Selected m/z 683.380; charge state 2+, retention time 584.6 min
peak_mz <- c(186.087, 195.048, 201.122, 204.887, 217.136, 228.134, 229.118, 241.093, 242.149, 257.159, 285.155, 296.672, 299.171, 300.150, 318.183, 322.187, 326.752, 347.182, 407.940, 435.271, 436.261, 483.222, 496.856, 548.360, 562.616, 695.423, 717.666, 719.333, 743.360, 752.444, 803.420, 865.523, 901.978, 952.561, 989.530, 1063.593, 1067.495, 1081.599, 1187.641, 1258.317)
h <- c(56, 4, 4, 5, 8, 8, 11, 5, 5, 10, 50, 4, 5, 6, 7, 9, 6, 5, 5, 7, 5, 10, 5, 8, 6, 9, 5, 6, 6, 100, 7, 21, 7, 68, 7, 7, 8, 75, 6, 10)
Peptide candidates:
1. (+43.01)-AAVESLGFILFR (very high)
Molecular formula: C64H100N16O17
Explained intensity: 76%
From protein: 26S proteasome non-ATPase regulatory subunit 1 (PSMD1, Q99460)
Protein's organism: Homo sapiens
Order taken from the database: A1-A2, F11-R12
Ion assignments: [(322.187, "y2"), (435.271, "y3"), (548.360, "y4"), (695.423, "y5"), (752.444, "y6"), (865.523, "y7"), (952.561, "y8"), (1081.599, "y9"), (186.087, "b2"), (285.155, "b3"), (1063.593, "y9-H2O"), (483.222, "b5-H2O"), (257.159, "a3"), (201.122, "internal SL"), (229.118, "internal VE"), (318.183, "internal LGF")]

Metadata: The sample was prepared from Homo sapiens. Conditions of this sample: material: cell lysate tryptic digest; method: 1D RP UHPLC-MS/MS, 600 min gradient. Enzyme used for proteolysis: trypsin. Fragmentation technique: HCD.